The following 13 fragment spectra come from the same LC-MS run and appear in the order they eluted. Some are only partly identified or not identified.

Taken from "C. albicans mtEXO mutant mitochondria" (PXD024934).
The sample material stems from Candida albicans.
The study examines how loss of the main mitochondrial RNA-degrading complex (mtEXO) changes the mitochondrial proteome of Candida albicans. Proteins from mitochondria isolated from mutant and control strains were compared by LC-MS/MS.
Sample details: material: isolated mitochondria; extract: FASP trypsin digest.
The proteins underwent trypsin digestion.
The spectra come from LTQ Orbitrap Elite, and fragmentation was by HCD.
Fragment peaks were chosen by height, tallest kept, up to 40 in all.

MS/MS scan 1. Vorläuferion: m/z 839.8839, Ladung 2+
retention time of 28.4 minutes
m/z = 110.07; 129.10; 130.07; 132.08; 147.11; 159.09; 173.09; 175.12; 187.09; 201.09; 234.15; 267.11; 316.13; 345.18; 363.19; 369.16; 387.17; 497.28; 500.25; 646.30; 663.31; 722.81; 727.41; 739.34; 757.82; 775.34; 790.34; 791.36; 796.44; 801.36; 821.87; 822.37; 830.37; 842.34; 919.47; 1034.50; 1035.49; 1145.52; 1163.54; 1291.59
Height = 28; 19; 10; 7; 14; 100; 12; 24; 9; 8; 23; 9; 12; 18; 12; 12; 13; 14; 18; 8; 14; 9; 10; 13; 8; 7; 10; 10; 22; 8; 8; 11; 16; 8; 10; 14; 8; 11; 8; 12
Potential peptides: {"EAWEQDKQYHESK isolated at M+1": "firm"}
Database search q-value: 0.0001; Order not shown by the fragments: E1-A2, E4-Q5, K7-Q8
Fragment assignments: {"immonium W": 159.09, "immonium H": 110.07, "y2": 234.15, "y1-18": 129.10, "y4": 500.25, "y3-18": 345.18, "parent-18^2": 830.37, "y5": 663.31, "y1": 147.11, "y8": 1034.50, "b3": 387.17, "y11^2": 739.34, "b3-18": 369.16, "y3": 363.19, "int(WE)": 316.13, "a2": 173.09, "y10": 1291.59, "y9-17": 1145.52, "y7": 919.47, "int(HE)": 267.11, "b11^2": 722.81, "b2": 201.09, "y10^2": 646.30, "b12-17^2": 757.82}

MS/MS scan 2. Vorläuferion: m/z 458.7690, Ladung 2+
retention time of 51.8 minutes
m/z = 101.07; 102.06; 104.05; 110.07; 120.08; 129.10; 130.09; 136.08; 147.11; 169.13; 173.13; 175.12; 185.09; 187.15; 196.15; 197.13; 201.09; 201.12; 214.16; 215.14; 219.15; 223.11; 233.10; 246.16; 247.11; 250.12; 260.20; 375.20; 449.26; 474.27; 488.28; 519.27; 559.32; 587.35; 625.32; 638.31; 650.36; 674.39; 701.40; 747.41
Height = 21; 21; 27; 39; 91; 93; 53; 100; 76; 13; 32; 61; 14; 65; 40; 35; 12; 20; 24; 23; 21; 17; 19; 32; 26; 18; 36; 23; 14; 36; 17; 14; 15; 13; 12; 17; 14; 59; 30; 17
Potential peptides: {"QLSLVEAR isolated at M+1": "firm"}
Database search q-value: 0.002; Order not shown by the fragments: Q1-L2
Fragment assignments: {"y1": 175.12, "y6": 674.39, "y4": 474.27, "y2": 246.16, "a2": 214.16, "y3": 375.20, "a1": 101.07, "immonium E": 102.06, "parent-18^2": 449.26, "y5": 587.35}

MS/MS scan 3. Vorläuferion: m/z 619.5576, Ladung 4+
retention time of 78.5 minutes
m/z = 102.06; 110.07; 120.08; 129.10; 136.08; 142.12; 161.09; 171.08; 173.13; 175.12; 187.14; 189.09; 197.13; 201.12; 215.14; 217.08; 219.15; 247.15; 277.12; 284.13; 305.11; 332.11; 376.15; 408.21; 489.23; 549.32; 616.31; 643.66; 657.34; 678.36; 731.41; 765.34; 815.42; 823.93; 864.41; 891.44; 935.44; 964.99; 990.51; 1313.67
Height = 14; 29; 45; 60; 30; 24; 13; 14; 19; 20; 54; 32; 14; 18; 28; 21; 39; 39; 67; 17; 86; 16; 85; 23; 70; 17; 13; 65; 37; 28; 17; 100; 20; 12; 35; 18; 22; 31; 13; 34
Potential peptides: {"ITSEDPGEGFKPSGGSLHELNFR isolated at M+1": "good"}
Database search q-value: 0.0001; Order not shown by the fragments: I1-T2, S3-D5, P6-K11, P12-L17, L20-F22
Fragment assignments: {"b16-17^2": 765.34, "y18^3": 643.66, "a2": 187.14, "immonium F": 120.08, "y12^2": 657.34, "y12": 1313.67, "int(TS)": 189.09, "y18^2": 964.99, "immonium H": 110.07, "y5": 678.36, "b2": 215.14, "y6^2": 408.21, "int(SE)": 217.08, "y6": 815.42, "y1": 175.12, "int(SL-28)": 173.13, "int(SL)": 201.12, "y4": 549.32, "int(PGE)": 284.13, "int(SED)": 332.11, "int(TS-18)": 171.08, "b2-18": 197.13, "immonium E": 102.06, "int(PGEGFK)": 616.31, "int(TS-28)": 161.09}

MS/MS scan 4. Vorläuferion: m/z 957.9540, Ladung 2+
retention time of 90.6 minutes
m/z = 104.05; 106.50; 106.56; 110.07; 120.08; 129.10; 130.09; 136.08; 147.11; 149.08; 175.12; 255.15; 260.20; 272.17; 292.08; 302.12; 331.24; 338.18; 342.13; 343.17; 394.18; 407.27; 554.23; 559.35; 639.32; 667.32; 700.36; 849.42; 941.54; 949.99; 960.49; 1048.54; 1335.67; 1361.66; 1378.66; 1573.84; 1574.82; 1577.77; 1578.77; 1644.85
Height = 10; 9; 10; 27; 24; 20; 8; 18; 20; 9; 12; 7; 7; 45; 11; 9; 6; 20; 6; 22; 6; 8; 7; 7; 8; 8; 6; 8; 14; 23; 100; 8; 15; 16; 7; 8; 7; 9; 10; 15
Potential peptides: {"MC[Carbamidomethyl]TSVSNDITDESITLK isolated at M+1": "fair"}
Fragment assignments: {"y1-18": 129.10, "y1": 147.11, "y12": 1335.67, "b2": 292.08, "immonium M": 104.05, "y1-17": 130.09, "y2": 260.20}

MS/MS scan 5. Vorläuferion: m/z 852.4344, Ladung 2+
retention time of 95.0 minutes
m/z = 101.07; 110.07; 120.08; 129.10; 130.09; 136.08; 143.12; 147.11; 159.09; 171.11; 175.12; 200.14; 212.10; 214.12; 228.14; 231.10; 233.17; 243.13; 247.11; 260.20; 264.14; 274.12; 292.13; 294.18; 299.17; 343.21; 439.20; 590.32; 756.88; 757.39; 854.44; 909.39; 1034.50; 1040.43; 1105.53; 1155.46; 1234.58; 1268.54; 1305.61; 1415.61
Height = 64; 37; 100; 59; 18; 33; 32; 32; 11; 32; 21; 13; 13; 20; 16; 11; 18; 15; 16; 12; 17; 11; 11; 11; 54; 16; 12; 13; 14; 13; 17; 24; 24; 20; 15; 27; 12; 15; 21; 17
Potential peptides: {"GLQVAEAAC[Carbamidomethyl]NVTNDLK isolated at M+1": "firm"}
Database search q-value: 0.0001; Order not shown by the fragments: G1-L2, A8-V11, T12-D14
Fragment assignments: {"immonium Q": 101.07, "y1-18": 129.10, "b3": 299.17, "a2": 143.12, "b2": 171.11, "y1": 147.11, "y9": 1034.50, "y12": 1305.61, "y1-17": 130.09, "y10": 1105.53, "y5": 590.32, "y2": 260.20, "y11": 1234.58}

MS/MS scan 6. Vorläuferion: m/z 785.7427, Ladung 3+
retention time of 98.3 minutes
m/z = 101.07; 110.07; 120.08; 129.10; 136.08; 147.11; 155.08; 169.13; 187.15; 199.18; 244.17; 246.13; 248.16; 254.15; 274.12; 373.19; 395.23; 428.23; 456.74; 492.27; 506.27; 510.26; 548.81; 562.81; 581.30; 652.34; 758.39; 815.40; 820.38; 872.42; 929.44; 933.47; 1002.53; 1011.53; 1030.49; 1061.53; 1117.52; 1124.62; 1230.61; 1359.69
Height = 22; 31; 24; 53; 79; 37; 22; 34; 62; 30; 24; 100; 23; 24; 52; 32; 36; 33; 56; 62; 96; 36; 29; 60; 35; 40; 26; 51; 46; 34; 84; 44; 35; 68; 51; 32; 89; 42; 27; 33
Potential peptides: {"SKHELYGPVILSTGGYAADFTK isolated at M+1": "firm"}
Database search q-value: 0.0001; Order not shown by the fragments: S1-Y6, G15-Y16
Fragment assignments: {"b9^2": 506.27, "y11": 1117.52, "y9": 929.44, "immonium Y": 136.08, "b9": 1011.53, "b10^2": 562.81, "b8^2": 456.74, "y1-18": 129.10, "b7": 815.40, "y10": 1030.49, "b10": 1124.62, "y6": 652.34, "y1": 147.11, "y3": 395.23, "y4": 510.26, "y5": 581.30, "y8": 872.42, "y20-17^2": 1061.53, "immonium H": 110.07, "y12": 1230.61, "b6": 758.39, "immonium F": 120.08, "int(GPV)": 254.15, "y2": 248.16, "int(GP)": 155.08}

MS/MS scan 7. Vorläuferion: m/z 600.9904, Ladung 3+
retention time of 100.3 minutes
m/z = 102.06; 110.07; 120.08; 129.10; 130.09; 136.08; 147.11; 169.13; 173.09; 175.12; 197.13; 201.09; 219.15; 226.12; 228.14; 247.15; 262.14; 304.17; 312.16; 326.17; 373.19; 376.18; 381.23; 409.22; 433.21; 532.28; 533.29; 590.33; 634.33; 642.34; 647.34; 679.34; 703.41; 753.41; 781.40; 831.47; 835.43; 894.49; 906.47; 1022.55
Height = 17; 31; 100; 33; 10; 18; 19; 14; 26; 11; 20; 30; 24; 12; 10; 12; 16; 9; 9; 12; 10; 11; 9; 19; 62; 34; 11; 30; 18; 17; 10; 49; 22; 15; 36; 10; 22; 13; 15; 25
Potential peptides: {"LSAHPQFLAGVFVGNDK isolated at M+1": "firm"}
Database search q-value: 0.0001; Order not shown by the fragments: L1-H4, P5-Q6
Fragment assignments: {"immonium F": 120.08, "y4": 433.21, "y6": 679.34, "b7": 781.40, "y5": 532.28, "y1-18": 129.10, "immonium H": 110.07, "b10": 1022.55, "int(VF-28)": 219.15, "y8": 835.43, "y1": 147.11, "b4": 409.22, "b6": 634.33, "y2": 262.14, "y9": 906.47, "a7": 753.41, "b8": 894.49, "int(PQ)": 226.12, "int(VF)": 247.15, "y3": 376.18, "int(AGV)": 228.14, "y1-17": 130.09, "int(PQF)": 373.19, "int(GVF)": 304.17, "a4": 381.23}

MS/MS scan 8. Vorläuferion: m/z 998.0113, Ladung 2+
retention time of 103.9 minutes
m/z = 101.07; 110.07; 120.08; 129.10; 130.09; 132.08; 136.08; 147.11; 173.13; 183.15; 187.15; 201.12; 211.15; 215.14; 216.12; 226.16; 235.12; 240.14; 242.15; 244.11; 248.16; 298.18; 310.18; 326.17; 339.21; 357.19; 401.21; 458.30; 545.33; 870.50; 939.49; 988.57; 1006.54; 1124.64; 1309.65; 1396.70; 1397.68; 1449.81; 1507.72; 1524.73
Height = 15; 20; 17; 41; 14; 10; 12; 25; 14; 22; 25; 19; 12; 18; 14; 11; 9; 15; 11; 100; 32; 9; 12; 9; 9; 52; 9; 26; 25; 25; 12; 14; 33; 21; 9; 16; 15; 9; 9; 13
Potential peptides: {"GWIIQSSTDPHSYVLYK isolated at M+1": "firm"}
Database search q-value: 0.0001; Order not shown by the fragments: G1-W2, S7-D9, P10-L15
Fragment assignments: {"b2": 244.11, "b3": 357.19, "y1-18": 129.10, "y8": 1006.54, "y1": 147.11, "immonium H": 110.07, "y12": 1396.70, "immonium Q": 101.07, "y1-17": 130.09, "a2": 216.12, "y13": 1524.73, "y2": 310.18, "immonium Y": 136.08, "int(IQ)": 242.15, "y13-17": 1507.72, "y11": 1309.65, "int(PH)": 235.12}

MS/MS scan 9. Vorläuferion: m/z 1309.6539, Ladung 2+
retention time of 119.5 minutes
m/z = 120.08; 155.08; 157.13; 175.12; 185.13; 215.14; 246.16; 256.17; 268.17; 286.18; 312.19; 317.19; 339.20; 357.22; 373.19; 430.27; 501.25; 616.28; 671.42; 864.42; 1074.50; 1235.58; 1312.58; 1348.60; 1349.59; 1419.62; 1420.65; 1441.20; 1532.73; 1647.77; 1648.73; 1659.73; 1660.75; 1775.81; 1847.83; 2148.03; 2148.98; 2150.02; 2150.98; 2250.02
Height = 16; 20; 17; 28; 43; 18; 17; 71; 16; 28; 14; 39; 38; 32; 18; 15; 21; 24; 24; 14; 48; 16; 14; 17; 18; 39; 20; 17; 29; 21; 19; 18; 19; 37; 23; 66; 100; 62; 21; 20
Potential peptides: {"LAALTPGFAGADIANC[Carbamidomethyl]C[Carbamidomethyl]NEGALIAAR isolated at M+1": "good", "LAATLPGFAGADIANC[Carbamidomethyl]C[Carbamidomethyl]NEGALIAAR isolated at M+1": "speculative"}
These differ by one swap of neighbours.
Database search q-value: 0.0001; Order not shown by the fragments: L1-A2, L4-T5, P6-A9, G10-A11, N15-E19, G20-L22
Fragment assignments (top candidate): {"b3": 256.17, "y21": 2148.03, "y21^2": 1074.50, "b2": 185.13, "y3": 317.19, "y13": 1419.62, "y17": 1775.81, "int(AALT)": 357.22, "y14": 1532.73, "int(ALT)": 286.18, "y1": 175.12, "y7": 671.42, "int(PGFAGA)": 501.25, "y15": 1647.77, "int(PG)": 155.08, "int(LT)": 215.14, "int(PGFA)": 373.19, "y2": 246.16, "a2": 157.13, "y12": 1348.60, "immonium F": 120.08, "int(ALT-18)": 268.17, "y4": 430.27, "int(LTP)": 312.19}

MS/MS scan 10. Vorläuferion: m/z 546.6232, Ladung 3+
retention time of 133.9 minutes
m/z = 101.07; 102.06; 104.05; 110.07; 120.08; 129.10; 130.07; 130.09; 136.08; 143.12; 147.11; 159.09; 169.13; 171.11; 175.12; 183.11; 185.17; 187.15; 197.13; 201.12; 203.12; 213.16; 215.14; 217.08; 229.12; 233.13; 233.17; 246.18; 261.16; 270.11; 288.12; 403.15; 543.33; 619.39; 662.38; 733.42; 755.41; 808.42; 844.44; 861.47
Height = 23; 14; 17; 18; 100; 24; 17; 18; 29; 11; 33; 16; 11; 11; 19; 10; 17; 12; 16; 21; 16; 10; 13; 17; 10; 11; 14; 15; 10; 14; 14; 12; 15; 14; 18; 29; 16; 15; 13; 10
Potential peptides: {"IDTADFLQASESLVK isolated at M+1": "good"}
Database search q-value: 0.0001; Order not shown by the fragments: I1-D2, T3-L7, S10-L13
Fragment assignments: {"immonium F": 120.08, "y1": 147.11, "y7": 733.42, "y1-18": 129.10, "immonium Q": 101.07, "a2": 201.12, "y6": 662.38, "y1-17": 130.09, "y2": 246.18, "int(DTA)": 288.12, "immonium E": 102.06, "int(DTA-18)": 270.11, "y4-17^2": 215.14, "y8-17": 844.44, "int(DTAD)": 403.15, "b2": 229.12, "y8": 861.47}

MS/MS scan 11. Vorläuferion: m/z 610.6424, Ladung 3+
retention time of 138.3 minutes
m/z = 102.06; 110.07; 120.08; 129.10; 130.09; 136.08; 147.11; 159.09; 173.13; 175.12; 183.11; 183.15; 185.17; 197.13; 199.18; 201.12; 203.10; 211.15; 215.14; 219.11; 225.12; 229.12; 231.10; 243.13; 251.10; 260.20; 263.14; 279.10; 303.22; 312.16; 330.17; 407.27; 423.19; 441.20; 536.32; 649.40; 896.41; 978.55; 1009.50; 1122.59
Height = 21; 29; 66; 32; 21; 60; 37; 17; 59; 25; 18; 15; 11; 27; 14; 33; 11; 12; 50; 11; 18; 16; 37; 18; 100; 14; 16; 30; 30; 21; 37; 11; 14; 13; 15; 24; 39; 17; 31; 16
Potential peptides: {"DYVTEVIISEFDDKR isolated at M+1": "good"}
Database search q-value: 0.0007; Order not shown by the fragments: D1-Y2, V3-V6, S9-D13
Fragment assignments: {"a2": 251.10, "immonium F": 120.08, "immonium Y": 136.08, "y7": 896.41, "int(VTE)": 330.17, "y8": 1009.50, "b2": 279.10, "y2": 303.22, "y1": 175.12, "int(VTE-18)": 312.16, "immonium E": 102.06, "y9": 1122.59}

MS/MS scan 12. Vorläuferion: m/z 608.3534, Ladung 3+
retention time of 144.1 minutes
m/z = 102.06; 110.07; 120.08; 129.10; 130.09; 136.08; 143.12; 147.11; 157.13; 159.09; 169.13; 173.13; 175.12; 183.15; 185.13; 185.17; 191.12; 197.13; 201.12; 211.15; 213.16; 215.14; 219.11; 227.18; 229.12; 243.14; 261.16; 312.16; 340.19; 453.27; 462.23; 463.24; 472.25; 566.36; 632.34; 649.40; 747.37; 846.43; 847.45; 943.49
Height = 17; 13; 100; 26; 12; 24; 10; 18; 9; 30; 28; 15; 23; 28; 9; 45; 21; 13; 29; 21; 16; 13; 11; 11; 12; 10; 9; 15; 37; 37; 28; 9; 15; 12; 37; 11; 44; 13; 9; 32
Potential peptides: {"VLPLELITPVDGISAER isolated at M+1": "good"}
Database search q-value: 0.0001; Order not shown by the fragments: V1-L2, P3-T8, G12-I13, S14-E16
Fragment assignments: {"a2": 185.17, "y7": 747.37, "y6": 632.34, "int(LPLE)": 453.27, "int(PLE)": 340.19, "y9": 943.49, "y4": 462.23, "y1": 175.12, "immonium E": 102.06, "b2": 213.16, "int(PVD)": 312.16, "y9^2": 472.25, "y8": 846.43, "int(PLELI)": 566.36, "y9-18^2": 463.24}

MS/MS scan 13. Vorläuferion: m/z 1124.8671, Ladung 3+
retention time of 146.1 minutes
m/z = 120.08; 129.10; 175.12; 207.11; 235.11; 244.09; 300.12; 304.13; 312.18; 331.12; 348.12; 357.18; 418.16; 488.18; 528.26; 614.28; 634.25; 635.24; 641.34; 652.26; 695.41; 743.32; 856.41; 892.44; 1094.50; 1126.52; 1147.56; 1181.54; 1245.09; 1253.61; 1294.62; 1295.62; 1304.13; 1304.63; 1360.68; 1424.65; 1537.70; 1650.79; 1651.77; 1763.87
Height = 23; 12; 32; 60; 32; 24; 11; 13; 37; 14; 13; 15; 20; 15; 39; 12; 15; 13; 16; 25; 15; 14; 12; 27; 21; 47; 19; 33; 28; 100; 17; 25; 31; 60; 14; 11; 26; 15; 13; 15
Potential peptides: {"SFSSNELTPDSSVQELINELSSDNHISEHR isolated at M+1": "firm"}
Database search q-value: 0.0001; Order not shown by the fragments: S1-F2, S3-E6, P9-D10, S11-E15, N18-E19, S22-D23, N24-H25, S27-E28
Fragment assignments: {"y22^2": 1253.61, "a2": 207.11, "y23^2+i": 1304.63, "y4": 528.26, "y2": 312.18, "y10": 1181.54, "b2": 235.11, "y1": 175.12, "y23^2": 1304.13, "y22-17^2": 1245.09, "y7": 892.44, "y13": 1537.70, "y23-17^2": 1295.62, "b6": 652.26, "int(NE)": 244.09, "immonium F": 120.08, "y9": 1094.50, "int(SSNE)": 418.16, "y20^2": 1147.56, "y11": 1294.62, "y5": 641.34, "y14": 1650.79, "b6-18": 634.25, "int(NEL)": 357.18, "y15": 1763.87, "y24^2": 1360.68, "int(SNE)": 331.12, "b3-18": 304.13, "int(PDSSVQ)": 614.28, "int(PDS)": 300.12}